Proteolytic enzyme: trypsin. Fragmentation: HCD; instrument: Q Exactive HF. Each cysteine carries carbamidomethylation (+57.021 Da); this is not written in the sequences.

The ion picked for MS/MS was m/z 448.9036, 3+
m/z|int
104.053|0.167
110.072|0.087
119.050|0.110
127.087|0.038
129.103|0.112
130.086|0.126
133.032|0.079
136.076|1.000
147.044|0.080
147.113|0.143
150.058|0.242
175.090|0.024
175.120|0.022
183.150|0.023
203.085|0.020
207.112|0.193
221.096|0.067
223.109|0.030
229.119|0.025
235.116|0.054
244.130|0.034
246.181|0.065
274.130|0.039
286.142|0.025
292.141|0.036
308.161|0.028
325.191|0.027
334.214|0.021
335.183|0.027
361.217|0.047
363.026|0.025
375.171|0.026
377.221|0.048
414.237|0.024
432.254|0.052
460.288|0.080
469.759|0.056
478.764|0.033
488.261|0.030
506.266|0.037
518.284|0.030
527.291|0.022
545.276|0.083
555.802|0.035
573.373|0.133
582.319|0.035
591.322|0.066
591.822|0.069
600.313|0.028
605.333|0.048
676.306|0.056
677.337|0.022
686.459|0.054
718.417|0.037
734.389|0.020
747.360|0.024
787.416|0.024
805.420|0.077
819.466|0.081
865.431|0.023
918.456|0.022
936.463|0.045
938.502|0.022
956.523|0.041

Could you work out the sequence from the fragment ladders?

Precursor neutral mass is 1343.689 Da (m/z 448.9036, charge state 3+).

y ladder, read from the C-terminal end, beginning with water plus a proton (19.018):
y1 147.113: +128.095 = K
y2 246.181: +99.068 = V
y3 377.221: +131.040 = M
y4 506.266: +129.045 = E
y5 605.333: +99.067 = V
y6 718.417: +113.084 = L/I
y7 819.466: +101.049 = T
y8 956.523: +137.057 = H
From the last y ion to the intact peptide (MH+): 388.17 = an unread stretch

Result: (388.17 Da)HTLVEMVK, incomplete where a mass is shown. Leu and Ile weigh the same, so both are written L.

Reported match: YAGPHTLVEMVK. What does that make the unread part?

- YAGP: calculated 388.175, observed 388.17
Total: 1343.691 Da calculated, 1343.689 Da from the precursor.

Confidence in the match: very strong, 99%
Fragment ions: 104.053 [imm. M], 110.072 [imm. H], 129.103 [y1-H2O], 130.086 [y1-NH3], 136.076 [imm. Y], 147.113 [y1], 207.112 [a2], 229.119 [int VE], 246.181 [y2], 292.141 [int GPH], 377.221 [y3], 469.759 [y8-H2O^2], 478.764 [y8^2], 506.266 [y4], 518.284 [y9-H2O^2], 527.291 [y9^2], 555.802 [y10^2], 582.319 [y11-H2O^2], 591.322 [y11^2], 591.822 [y11^2 M+1], 605.333 [y5], 718.417 [y6], 819.466 [y7], 956.523 [y8]